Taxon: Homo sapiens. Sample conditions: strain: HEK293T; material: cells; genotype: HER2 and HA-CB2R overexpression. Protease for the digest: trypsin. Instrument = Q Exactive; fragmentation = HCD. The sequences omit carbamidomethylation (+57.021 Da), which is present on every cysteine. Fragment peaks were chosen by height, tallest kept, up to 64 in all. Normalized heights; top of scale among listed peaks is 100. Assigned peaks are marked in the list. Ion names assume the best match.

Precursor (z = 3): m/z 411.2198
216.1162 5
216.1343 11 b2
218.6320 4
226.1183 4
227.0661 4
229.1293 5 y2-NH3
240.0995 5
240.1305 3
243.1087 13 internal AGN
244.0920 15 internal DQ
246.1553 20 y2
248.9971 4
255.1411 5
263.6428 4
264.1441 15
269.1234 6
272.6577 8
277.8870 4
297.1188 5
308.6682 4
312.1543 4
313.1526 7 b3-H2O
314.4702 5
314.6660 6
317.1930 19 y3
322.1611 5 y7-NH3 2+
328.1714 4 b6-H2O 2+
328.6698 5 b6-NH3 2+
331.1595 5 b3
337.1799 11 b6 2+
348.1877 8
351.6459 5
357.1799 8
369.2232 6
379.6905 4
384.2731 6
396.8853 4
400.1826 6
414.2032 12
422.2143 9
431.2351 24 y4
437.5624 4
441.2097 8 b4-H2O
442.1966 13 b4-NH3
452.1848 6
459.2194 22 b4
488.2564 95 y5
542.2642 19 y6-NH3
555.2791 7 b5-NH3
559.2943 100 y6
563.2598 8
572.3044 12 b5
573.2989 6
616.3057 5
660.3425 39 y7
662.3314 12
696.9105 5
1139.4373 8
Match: SKDQITAGNAAR, very high, 99%
PTMs: none
Molecular formula: C49H86N18O19
Theoretical neutral mass: 1230.6317 Da
Precursor mass error: +4.8 ppm
Matched intensity: 68%
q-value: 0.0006
Protein's organism: Homo sapiens
Observed mass: 1230.638 Da
Cleavage: one end was not made by the enzyme
Order taken from the database: S1-K2, A11-R12